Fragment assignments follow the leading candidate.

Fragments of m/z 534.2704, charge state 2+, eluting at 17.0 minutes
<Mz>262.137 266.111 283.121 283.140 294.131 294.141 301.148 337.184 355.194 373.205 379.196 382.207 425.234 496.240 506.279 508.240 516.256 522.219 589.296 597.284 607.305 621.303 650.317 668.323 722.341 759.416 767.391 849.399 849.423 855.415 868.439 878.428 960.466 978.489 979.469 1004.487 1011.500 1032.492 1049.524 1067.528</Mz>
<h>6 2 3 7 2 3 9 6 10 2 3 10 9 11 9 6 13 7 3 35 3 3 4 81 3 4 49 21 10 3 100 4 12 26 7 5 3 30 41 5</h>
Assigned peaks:
  262.137 y2 +DK
  496.240 y4 +AY
  597.284 y5 +T
  668.323 y6 +A
  767.391 y7 +V
  868.439 y8 +T
  301.148 b3 +AQT
  650.317 y6-18
  978.489 y9-18
  979.469 y9-17
  283.140 b3-18
  382.207 b4-18
  1067.528 parent
  373.205 internal TVAT
Proposed sequence: AQTVATAYDK
Confidence: 0.99
Elemental formula: C46H74N12O17 | Explained intensity: 62% | Bond coverage: 6 of 9

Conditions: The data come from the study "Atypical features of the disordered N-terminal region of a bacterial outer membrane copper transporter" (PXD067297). Sample source (organism): Caulobacter vibrioides NA1000. Sample details: strain: NA1000; medium: PYE. The protein sample was treated with trypsin for digestion. Source instrument: timsTOF Pro.